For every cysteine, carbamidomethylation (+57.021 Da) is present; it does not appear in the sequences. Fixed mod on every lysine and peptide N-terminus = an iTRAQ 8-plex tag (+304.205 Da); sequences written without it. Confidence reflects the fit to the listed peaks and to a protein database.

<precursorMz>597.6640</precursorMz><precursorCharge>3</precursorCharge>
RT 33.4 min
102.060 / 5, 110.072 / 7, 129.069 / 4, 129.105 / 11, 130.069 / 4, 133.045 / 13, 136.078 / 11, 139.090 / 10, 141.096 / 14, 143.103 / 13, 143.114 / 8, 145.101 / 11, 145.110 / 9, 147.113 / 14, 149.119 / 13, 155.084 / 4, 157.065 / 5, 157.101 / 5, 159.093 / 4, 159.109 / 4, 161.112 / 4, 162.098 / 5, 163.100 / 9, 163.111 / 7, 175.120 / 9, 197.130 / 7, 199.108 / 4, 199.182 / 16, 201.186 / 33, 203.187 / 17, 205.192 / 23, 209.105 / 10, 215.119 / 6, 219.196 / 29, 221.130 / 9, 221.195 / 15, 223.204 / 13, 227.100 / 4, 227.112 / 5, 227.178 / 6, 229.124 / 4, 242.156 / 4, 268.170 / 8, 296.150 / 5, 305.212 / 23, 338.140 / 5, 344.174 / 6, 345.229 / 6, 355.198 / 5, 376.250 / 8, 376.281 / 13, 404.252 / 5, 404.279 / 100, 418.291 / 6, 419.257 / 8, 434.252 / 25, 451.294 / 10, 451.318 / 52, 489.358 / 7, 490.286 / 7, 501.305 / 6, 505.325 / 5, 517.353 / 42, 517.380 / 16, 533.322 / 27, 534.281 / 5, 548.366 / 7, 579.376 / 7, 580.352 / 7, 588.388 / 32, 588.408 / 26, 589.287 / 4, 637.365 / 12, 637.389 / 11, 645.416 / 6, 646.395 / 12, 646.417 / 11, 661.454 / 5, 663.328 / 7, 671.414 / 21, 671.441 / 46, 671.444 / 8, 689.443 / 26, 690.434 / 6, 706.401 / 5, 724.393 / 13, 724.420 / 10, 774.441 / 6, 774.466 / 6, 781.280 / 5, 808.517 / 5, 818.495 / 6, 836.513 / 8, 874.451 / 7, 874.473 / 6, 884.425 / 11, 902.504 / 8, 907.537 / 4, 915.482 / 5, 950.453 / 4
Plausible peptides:
* VIATFACSGEK (prob. 99%)
Modifications: only the fixed ones; Calculated mass: 1789.9858 Da; Precursor error: -8.7 ppm; Explained intensity: 30%; Bonds covered: 9 of 10; Source protein: Aldehyde dehydrogenase domain-containing protein (ALDH9A1, A0ABI7W1L9); Protein positions: 63-73; Neutral mass: 1789.970 Da
Interpreted peaks:
mz,ion
305.212,cleaved tag
376.281,a1
404.279,b1
451.318,y1
580.352,y2
588.408,b3
637.389,y3
661.454,a4
671.441,b4-18
689.443,b4
706.401,y4-18
724.420,y4
808.517,a5
818.495,b5-18
836.513,b5
907.537,b6

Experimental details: The analysed material came from Felis catus. The peptides come from proteins digested with trypsin. The mass spectrometer was TripleTOF 5600.